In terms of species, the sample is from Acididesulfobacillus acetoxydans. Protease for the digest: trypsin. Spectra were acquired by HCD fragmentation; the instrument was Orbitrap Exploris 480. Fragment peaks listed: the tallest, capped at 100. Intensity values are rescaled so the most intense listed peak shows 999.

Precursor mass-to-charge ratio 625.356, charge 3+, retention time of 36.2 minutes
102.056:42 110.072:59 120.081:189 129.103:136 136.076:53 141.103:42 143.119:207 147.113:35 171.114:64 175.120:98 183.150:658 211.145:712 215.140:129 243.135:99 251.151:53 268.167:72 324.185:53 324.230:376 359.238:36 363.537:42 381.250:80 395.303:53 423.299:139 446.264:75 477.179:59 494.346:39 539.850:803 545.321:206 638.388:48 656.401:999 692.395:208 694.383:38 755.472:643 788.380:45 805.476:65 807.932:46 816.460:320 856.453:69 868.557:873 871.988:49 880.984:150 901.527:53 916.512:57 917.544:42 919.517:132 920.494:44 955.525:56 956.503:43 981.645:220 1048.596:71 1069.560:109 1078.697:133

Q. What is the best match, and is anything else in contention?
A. LESTRPTAVNLFWALR
Probability: 99%
Alternative assignments: -

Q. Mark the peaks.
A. immonium E = 102.056; immonium F = 120.081; y(1) = 175.120; a(2) = 215.140; b(2) = 243.135; y(3) = 359.238; y(4) = 545.321; y(5) = 692.395; y(6) = 805.476; y(14)²⁺ = 816.460; b(8) = 856.453; y(15)-H2O²⁺ = 871.988; y(15)²⁺ = 880.984; y(7) = 919.517; b(9) = 955.525; b(10) = 1069.560
Apparently also in the isolation window: GIPLIVPIGLEK, 2+, precursor 624.91. Ions: y(1) = 147.113; b(2) = 171.114; b(3) = 268.167; b(4) = 381.250; y(4) = 446.264; y(6) = 656.401; y(7) = 755.472; y(8) = 868.557; y(9) = 981.645; y(10) = 1078.697